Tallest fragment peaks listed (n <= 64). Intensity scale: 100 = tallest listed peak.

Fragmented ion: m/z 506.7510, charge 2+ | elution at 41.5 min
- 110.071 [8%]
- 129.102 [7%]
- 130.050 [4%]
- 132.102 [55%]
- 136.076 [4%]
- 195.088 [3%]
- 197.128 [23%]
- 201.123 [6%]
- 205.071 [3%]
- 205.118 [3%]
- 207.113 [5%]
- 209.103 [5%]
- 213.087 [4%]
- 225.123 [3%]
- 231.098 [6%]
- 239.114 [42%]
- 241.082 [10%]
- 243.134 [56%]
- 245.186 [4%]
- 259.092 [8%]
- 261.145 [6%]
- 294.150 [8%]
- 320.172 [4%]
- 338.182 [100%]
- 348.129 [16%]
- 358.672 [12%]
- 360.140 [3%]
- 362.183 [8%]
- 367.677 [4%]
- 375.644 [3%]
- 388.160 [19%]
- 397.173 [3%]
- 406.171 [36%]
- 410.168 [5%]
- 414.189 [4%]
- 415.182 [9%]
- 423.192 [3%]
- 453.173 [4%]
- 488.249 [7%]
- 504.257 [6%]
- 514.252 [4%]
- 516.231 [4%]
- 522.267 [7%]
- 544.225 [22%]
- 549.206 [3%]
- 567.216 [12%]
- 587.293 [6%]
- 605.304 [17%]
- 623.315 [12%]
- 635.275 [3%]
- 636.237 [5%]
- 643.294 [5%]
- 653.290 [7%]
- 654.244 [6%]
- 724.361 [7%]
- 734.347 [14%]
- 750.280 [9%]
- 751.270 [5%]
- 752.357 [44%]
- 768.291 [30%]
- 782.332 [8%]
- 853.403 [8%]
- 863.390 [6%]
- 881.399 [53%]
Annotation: [(132.102, "y1"), (261.145, "y2"), (239.114, "b2"), (338.182, "b3"), (522.267, "b5"), (623.315, "b6"), (752.357, "b7"), (881.399, "b8"), (243.134, "y2-H2O"), (320.172, "b3-H2O"), (504.257, "b5-H2O"), (605.304, "b6-H2O"), (734.347, "b7-H2O"), (367.677, "b7-H2O^2+"), (863.390, "b8-H2O"), (724.361, "a7"), (853.403, "a8"), (197.128, "internal VP"), (213.087, "internal TE-H2O"), (231.098, "internal TE"), (241.082, "internal EE-H2O"), (259.092, "internal EE"), (360.140, "internal TEE"), (415.182, "internal PSTE"), (544.225, "internal PSTEE"), (110.071, "Imm-H")]
Peptide call: THVPSTEEI
Confidence: 0.99
Calculated mass: 1011.4873 Da; Error: +0.2 ppm; Explained intensity: 65%; From protein: Pre-mRNA-splicing factor SYF2 (SYF2, O95926); Protein's organism: Homo sapiens; Neutral mass: 1011.487 Da; Residues whose order the peaks leave open: T1-H2, P4-S5

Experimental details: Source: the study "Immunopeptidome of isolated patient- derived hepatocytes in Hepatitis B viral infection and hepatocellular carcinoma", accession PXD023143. The sample is from Homo sapiens. Conditions of this sample: extract: HLA-I bound peptides (immunoprecipitation). Data were acquired on peptides that had not been treated with a protease. MS/MS on Orbitrap Fusion Lumos, fragmentation by HCD.